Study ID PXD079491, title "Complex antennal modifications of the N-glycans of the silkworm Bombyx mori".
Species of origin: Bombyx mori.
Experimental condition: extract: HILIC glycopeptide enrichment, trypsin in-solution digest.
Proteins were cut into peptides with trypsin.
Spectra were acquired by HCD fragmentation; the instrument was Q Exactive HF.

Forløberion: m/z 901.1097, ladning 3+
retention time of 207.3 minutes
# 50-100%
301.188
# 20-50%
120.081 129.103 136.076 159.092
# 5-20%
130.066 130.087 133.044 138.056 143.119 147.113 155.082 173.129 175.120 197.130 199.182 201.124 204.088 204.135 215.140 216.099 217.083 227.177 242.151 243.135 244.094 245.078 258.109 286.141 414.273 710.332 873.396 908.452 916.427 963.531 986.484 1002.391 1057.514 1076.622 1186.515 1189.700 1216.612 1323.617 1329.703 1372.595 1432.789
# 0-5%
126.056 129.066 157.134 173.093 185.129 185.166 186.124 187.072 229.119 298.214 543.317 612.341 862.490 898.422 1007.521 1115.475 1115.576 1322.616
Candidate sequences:
1) GDIEDEDEVLAWLTDENTLEIPGK, almost certain
Bonds covered: 11 of 23
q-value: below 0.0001
Order taken from the database: G1-I3, E4-V9, T14-L19
Peak labels:
301.188	y3+
159.092	imm(W)
129.103	y1-H2O+
147.113	y1+
204.135	y2+
1216.612	y11+
1186.515	b11+
414.273	y4+
1002.391	b9+
1372.595	b12+
243.135	internal IE
130.087	y1-NH3+
201.124	internal DI-CO
215.140	internal LT
286.141	b3+
245.078	internal ED
155.082	internal PG
217.083	internal TD
197.130	internal LT-H2O
1329.703	y12+
216.099	internal NT
244.094	internal EN
1115.475	b10+
185.129	internal LA
157.134	internal LA-CO
186.124	y2-H2O+
229.119	internal DI
543.317	y5+